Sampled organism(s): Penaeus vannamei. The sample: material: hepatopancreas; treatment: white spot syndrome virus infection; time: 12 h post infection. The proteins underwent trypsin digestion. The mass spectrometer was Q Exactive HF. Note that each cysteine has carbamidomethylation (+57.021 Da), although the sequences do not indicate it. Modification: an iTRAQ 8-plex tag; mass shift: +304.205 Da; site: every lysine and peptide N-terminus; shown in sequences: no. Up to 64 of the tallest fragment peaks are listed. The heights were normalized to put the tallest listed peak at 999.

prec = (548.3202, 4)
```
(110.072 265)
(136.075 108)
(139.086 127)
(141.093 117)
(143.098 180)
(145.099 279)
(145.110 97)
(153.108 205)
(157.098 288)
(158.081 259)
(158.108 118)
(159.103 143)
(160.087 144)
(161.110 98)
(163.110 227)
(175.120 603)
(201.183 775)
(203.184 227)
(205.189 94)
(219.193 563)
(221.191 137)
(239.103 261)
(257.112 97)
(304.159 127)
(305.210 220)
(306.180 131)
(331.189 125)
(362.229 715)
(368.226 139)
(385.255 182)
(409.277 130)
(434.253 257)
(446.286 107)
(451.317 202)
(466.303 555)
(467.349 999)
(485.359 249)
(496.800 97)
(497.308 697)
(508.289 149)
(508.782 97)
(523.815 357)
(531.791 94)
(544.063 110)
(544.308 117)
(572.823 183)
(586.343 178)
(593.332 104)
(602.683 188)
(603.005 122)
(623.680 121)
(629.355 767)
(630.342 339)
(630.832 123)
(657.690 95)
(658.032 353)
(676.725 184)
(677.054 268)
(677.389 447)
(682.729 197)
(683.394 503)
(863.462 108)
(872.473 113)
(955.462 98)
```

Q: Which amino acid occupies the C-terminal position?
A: It is arginine (R).

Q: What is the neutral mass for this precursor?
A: The m/z less the proton mass (1.00728), all multiplied by 4, is 2189.252 Da.

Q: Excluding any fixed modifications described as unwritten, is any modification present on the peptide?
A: Yes, it is modified: deamidation on N5.

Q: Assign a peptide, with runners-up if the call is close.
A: EYKDN[Deamidated]NKPLR
Confidence: good, 95%

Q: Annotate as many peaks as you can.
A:
imm Y 136.075
y(1) 175.120
tag ion 305.210
y(3)-NH3 368.226
y(3) 385.255
y(4)^2 409.277
b(1) 434.253
y(5)^2 466.303
y(6)^2 523.815
precursor-NH3^4 544.063
b(4)^2 572.823
y(9)^3 586.343
b(7)^3 602.683
b(5)^2 630.342

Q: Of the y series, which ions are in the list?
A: y1, y3, y4, y5, y6 and y9.

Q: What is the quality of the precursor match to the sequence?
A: Calculated m/z 548.3216 implies an error of -2.5 ppm.

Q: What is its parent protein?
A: Putative arylsulfatase B-like (C7M84_014069, A0A3R7QHQ2), residues 105 to 114.

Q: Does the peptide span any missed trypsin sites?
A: The count is 1, after K3.